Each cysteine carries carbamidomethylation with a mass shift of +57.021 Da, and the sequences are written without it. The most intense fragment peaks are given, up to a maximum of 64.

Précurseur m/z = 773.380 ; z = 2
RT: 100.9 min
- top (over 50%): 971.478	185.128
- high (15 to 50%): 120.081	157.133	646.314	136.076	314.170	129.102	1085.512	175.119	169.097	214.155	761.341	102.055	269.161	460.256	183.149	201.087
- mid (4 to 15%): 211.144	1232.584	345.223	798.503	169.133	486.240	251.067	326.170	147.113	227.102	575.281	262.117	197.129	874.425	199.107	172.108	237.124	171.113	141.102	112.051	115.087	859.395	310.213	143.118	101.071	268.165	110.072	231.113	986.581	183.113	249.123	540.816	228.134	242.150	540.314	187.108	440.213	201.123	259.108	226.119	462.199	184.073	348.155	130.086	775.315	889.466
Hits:
* LAEFNPLDADDVAR: very strong
Modifications: none
Intensity explained: 56%
Bond coverage: 11 of 13
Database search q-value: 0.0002
Protein match: NAD(P)-binding domain-containing protein (D9Q98_000565, A0A9D4TYC5)
Order not fixed by the main ion series: L1-A2, V12-A13
What each peak is: 102.055 immonium E | 120.081 immonium F | 143.118 internal VA-CO | 157.133 a2 | 171.113 internal VA | 175.119 y1 | 183.149 internal PL-CO | 185.128 b2 | 201.087 internal AE | 211.144 internal PL | 262.117 internal FN | 314.170 b3 | 326.170 internal PLD | 345.223 y3 | 348.155 internal AEF | 440.213 internal NPLD | 460.256 y4 | 462.199 internal AEFN | 486.240 y9++ | 575.281 b5 | 646.314 y6 | 761.341 y7 | 874.425 y8 | 971.478 b9 | 1085.512 y10 | 1232.584 y11

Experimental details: The sample originates from Chlorella vulgaris. Conditions of this sample: material: whole cells; treatment: spark discharge; extract: pellet; time: directly processed. Digestion: trypsin. Fragmentation by HCD; spectra measured on Q Exactive.